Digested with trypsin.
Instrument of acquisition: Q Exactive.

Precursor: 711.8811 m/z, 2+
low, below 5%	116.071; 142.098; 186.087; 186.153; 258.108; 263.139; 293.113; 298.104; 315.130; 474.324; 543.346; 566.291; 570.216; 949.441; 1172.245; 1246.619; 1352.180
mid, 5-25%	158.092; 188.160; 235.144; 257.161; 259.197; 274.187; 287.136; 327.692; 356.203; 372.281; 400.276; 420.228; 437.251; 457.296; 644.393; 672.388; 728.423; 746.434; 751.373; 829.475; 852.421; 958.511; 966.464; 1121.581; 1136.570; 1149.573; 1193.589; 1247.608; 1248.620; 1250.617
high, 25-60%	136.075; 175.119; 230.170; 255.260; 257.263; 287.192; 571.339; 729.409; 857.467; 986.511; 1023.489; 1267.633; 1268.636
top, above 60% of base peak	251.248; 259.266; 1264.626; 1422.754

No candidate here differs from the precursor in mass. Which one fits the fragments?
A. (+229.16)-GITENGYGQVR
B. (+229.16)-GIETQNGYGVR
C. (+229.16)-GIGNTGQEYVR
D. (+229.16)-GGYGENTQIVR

Answer: C
Per candidate, the matched b and y ions number 8 for A, 8 for B, 18 for C and 6 for D.

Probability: 0.99
Peaks accounted for: 136.075 Y immonium, 158.092 y1-NH3, 175.119 y1, 230.170 whole tag, 257.161 y2-NH3, 259.197 a1, 274.187 y2, 287.136 TGQ internal, 287.192 b1, 315.130 GQE internal, 372.281 a2, 400.276 b2, 420.228 y3-NH3, 437.251 y3, 457.296 b3, 543.346 a4, 566.291 y4, 571.339 b4, 644.393 a5, 672.388 b5, 729.409 b6, 751.373 y6, 829.475 a7, 852.421 y7, 857.467 b7, 949.441 y8-NH3, 958.511 a8, 966.464 y8, 986.511 b8, 1023.489 y9, 1121.581 a9, 1136.570 y10, 1149.573 b9, 1422.754 parent